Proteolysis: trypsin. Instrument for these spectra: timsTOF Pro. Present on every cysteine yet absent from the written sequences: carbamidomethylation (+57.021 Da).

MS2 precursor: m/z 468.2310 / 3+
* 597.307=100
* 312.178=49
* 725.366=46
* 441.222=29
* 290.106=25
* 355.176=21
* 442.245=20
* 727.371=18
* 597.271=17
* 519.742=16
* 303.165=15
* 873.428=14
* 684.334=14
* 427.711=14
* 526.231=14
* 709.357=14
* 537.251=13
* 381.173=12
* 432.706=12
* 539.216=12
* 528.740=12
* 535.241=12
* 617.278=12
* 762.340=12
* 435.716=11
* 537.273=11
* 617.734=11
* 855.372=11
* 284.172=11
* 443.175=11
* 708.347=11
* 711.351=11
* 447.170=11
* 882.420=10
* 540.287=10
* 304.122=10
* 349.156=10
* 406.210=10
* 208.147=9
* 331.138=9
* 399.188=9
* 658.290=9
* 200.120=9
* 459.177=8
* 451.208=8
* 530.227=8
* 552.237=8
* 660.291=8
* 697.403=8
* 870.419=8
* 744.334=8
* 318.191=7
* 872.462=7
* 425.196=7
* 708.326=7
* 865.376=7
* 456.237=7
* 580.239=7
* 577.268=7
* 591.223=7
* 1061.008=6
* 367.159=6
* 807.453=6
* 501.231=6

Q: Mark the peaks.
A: {"y2": 312.178, "b4-H2O": 399.188, "y7-H2O^2": 427.711, "y3": 441.222, "y9-NH3^2": 528.740, "y9^2": 537.251, "y4": 540.287, "y5": 597.307, "b6-H2O": 660.291, "y6-NH3": 708.347, "y6": 725.366}

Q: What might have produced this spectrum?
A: ESLSNFQGVEHR
Certainty: secure, 99%

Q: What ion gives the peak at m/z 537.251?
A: It is y9^2 at m/z 537.251: the last 9 residues (SNFQGVEHR), charge 2+.